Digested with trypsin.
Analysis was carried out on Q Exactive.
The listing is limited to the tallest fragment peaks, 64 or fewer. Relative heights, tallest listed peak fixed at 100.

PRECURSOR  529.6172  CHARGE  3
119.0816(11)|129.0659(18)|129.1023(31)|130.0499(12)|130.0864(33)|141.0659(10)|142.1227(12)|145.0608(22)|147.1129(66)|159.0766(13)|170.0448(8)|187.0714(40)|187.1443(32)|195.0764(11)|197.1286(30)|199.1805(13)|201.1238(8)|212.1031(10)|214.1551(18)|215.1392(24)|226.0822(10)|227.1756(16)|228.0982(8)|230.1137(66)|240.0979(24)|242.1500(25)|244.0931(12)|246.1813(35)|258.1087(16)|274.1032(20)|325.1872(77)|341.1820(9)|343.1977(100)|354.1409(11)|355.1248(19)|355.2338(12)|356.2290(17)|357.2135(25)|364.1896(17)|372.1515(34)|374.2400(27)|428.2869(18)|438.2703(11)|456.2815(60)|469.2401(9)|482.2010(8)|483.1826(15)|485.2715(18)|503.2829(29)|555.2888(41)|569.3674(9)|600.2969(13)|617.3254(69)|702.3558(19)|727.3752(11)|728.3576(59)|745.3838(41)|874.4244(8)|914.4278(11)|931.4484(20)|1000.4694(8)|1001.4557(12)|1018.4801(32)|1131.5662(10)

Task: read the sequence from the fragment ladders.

For precursor m/z 529.6172 and charge 3+: neutral mass 1585.830 Da.

Here is the y series, read from the C-terminus and starting from water plus a proton (19.018):
y1 147.1129: +128.0951 = K
y2 246.1813: +99.0684 = V
y3 374.2400: +128.0587 = Q
y4 503.2829: +129.0429 = E
y5 617.3254: +114.0425 = N
y6 745.3838: +128.0584 = Q
y7 874.4244: +129.0406 = E
y8 931.4484: +57.0240 = G
y9 1018.4801: +87.0317 = S
y10 1131.5662: +113.0861 = L/I
Gap from the last y ion to MH+: 455.27 = an unassigned stretch

Starting from a proton (1.007), the b series reads from the N-terminus:
b2 215.1392: +214.1319 = perhaps L/I + T (order unknown)
b3 343.1977: +128.0585 = Q
b4 456.2815: +113.0838 = L/I
b5 569.3674: +113.0859 = L/I

Result: (214.1319 Da)QLLSGEQNEQVK, incomplete where a mass is shown. Any L could be I.

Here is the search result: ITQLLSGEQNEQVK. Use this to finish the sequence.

214.1319: IT, 214.132 by calculation
The peptide's calculated mass is 1585.831 Da.

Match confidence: 99%
Identified fragments: y1 (147.1129) | y2 (246.1813) | y3 (374.2400) | y4 (503.2829) | y5 (617.3254) | y6 (745.3838) | y7 (874.4244) | y8 (931.4484) | y9 (1018.4801) | y10 (1131.5662) | b2 (215.1392) | b3 (343.1977) | b4 (456.2815) | b5 (569.3674) | y1-H2O (129.1023) | y1-NH3 (130.0864) | y3-H2O (356.2290) | y3-NH3 (357.2135) | y4-H2O (485.2715) | y5-NH3 (600.2969) | y6-H2O (727.3752) | y6-NH3 (728.3576) | y6-H2O++ (364.1896) | y8-NH3 (914.4278) | y9-H2O (1000.4694) | y9-NH3 (1001.4557) | b2-H2O (197.1286) | b3-H2O (325.1872) | b4-H2O (438.2703) | a2 (187.1443) | a4 (428.2869) | int SG (145.0608) | int GE-CO (159.0766) | int GE (187.0714) | int LL-CO (199.1805) | int LS (201.1238) | int TQ-H2O (212.1031) | int QL-CO (214.1551) | int NE-H2O (226.0822) | int LL (227.1756) | int TQ (230.1137) | int EQ-H2O (240.0979) | int QL (242.1500) | int NE (244.0931) | int EQ (258.1087) | int SGE (274.1032) | int EQN-H2O (354.1409) | int QLL (355.2338) | int EQN (372.1515)